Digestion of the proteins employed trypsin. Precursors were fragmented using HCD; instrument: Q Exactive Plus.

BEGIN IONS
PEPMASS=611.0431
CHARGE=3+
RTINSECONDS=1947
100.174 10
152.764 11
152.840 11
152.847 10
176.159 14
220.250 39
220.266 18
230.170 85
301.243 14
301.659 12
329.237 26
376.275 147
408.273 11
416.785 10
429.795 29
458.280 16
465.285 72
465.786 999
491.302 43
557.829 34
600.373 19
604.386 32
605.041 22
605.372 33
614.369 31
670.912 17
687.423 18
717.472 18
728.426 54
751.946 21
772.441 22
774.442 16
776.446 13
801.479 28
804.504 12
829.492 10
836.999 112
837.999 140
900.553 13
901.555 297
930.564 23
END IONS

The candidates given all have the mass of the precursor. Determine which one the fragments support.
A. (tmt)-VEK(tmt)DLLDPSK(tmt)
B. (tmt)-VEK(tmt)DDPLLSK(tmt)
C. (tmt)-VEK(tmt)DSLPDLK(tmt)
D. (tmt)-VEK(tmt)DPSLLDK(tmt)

(tmt)-VEK(tmt)DPSLLDK(tmt), option D.

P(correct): 99%
Marked peaks: b4^2 465.786, y6 901.555, y1 376.275, cleaved tag 230.170, b9^2 728.426, y2 491.302, b6^2 557.829, p-NH3^3 605.372, y3 604.386, b7^2 614.369, b1 329.237, b4 930.564, p-H2O^3 605.041, y9^2 751.946, y4 717.472, y8^2 687.423, b8^2 670.912, b2 458.280, a1 301.243, y5 804.504, b3^2 408.273